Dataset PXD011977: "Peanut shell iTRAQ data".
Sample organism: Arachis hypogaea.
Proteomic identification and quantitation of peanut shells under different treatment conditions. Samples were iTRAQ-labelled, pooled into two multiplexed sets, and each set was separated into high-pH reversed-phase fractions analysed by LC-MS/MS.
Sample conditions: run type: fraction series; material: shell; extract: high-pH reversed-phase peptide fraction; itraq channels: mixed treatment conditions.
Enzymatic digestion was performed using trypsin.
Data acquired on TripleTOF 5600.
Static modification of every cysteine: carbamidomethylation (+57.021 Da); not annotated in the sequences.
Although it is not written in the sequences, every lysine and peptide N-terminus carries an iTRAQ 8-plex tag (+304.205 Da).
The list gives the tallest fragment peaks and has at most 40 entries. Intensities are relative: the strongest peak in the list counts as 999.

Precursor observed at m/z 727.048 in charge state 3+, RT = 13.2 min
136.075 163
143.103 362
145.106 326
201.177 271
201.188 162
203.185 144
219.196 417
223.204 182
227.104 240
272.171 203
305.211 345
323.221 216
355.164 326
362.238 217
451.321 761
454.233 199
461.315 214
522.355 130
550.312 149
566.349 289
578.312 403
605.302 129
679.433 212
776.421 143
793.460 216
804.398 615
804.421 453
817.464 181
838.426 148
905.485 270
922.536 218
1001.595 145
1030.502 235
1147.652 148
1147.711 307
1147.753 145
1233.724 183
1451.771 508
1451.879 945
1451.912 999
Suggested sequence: SGEPEPEQVENLDK - high, 99%
Chemical formula: C79[13C]14H151N23[15N]2O34
Theoretical neutral mass: 2178.1266 Da
Share of listed intensity explained: 24%
Measured neutral mass: 2178.122 Da
Order not fixed by the main ion series: S1-E3, P4-E7, Q8-N11
Assigned peaks:
136.075 163 unassigned
143.103 362 unassigned
145.106 326 unassigned
201.177 271 unassigned
201.188 162 unassigned
203.185 144 unassigned
219.196 417 unassigned
223.204 182 unassigned
227.104 240 unassigned
272.171 203 unassigned
305.211 345 unassigned
323.221 216 unassigned
355.164 326 int. PEQ
362.238 217 unassigned
451.321 761 y1
454.233 199 int. PEQV
461.315 214 unassigned
522.355 130 unassigned
550.312 149 a3
566.349 289 y2
578.312 403 b3
605.302 129 unassigned
679.433 212 y3
776.421 143 unassigned
793.460 216 unassigned
804.398 615 unassigned
804.421 453 unassigned
817.464 181 unassigned
838.426 148 unassigned
905.485 270 y5-NH3
922.536 218 unassigned
1001.595 145 unassigned
1030.502 235 b7
1147.652 148 unassigned
1147.711 307 unassigned
1147.753 145 unassigned
1233.724 183 unassigned
1451.771 508 unassigned
1451.879 945 unassigned
1451.912 999 unassigned